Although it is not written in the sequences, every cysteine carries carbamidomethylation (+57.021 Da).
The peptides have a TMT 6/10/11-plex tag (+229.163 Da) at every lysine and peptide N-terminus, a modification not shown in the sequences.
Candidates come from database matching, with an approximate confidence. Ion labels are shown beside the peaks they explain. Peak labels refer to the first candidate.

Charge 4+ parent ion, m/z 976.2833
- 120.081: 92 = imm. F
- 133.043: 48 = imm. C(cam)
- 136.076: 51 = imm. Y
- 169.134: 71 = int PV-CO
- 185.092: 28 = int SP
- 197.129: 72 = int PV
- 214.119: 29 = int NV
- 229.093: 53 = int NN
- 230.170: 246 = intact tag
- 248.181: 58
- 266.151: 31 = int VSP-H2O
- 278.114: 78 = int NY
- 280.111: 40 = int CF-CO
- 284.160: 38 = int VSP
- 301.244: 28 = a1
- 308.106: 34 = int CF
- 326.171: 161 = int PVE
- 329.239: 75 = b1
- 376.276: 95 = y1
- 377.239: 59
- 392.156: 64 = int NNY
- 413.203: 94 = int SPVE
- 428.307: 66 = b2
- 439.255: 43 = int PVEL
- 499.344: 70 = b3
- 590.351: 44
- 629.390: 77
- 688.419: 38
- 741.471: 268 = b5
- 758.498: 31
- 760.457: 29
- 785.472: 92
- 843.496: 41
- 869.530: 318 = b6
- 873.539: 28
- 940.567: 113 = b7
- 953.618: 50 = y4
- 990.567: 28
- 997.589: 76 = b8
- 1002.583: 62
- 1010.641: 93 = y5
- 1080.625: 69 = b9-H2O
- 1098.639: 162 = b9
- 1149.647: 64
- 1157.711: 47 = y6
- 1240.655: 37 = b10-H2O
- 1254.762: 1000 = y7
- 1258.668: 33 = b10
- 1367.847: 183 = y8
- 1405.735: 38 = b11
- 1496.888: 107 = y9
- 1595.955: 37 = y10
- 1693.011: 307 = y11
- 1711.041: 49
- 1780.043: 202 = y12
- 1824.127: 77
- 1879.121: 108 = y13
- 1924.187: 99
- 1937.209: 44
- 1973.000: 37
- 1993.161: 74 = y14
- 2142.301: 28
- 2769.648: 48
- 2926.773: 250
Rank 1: VVAELQAGTCFINNYNVSPVELPFGGYKK, 99%
Modifications: only the fixed ones; Error: -0.4 ppm; Precursor neutral mass: 3901.104 Da

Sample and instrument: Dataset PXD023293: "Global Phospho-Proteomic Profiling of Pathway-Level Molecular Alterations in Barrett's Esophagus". Derived from Homo sapiens. Recorded for this sample: material: esophageal biopsy; multiplexed: Barrett's esophagus, paired adjacent normal and non-Barrett's control biopsies. Peptides were generated by digestion with trypsin. Instrument of acquisition: Q Exactive HF-X. Charge deconvolution was applied to those fragments whose charge was readable.